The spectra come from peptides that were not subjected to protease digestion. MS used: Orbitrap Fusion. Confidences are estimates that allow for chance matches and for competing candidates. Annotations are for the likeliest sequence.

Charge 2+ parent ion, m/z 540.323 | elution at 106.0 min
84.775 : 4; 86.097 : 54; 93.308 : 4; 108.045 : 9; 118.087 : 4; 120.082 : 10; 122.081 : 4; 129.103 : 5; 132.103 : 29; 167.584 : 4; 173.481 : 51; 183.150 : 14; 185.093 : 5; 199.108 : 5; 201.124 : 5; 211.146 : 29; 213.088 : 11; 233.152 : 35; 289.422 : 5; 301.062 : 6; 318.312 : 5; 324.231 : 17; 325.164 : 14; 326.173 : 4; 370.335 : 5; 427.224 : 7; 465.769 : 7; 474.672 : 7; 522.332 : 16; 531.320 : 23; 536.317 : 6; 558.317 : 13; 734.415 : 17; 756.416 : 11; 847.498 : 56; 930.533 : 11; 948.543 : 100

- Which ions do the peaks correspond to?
  132.103 → y1
233.152 → y2
558.317 → y5
756.416 → y7
211.146 → b2
324.231 → b3
522.332 → b5
734.415 → b7
847.498 → b8
948.543 → b9
930.533 → b9-H2O
183.150 → a2
531.320 → parent-H2O 2+
185.093 → internal PD-CO
199.108 → internal PT
213.088 → internal PD
326.173 → internal PDL
427.224 → internal TPDL
86.097 → imm(L/I)

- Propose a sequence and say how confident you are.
  PLLPTPDLTL (confident, 99%)

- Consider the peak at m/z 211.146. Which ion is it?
  m/z 211.146 is b2: the first 2 residues (PL), charge 1+.

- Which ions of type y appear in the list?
  y1, y2, y5 and y7.

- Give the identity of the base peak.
  The peak at m/z 948.543 is the ion b9, which here means the first 9 residues (PLLPTPDLT), charge 1+.